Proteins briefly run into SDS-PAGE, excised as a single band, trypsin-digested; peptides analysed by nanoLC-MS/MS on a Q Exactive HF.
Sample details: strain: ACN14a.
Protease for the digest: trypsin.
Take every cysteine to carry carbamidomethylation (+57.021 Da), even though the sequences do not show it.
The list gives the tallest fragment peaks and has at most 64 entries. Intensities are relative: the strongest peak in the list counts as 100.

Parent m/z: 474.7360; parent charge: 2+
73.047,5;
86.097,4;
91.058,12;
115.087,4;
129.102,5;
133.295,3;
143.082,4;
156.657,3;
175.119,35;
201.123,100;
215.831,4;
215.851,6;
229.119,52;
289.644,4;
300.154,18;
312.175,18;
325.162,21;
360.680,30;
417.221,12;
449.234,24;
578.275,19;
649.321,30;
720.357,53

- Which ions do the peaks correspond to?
  immonium L/I 86.097
int. AA-28 115.087
int. AA 143.082
y1 175.119
a2 201.123
b2 229.119
y4^2 289.644
b3 300.154
y2 312.175
y5^2 325.162
y6^2 360.680
y7^2 417.221
y3 449.234
y4 578.275
y5 649.321
y6 720.357

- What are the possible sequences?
  DLAAEHHR, 99%

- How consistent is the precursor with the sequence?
  +0.1 ppm, based on a calculated m/z of 474.7359.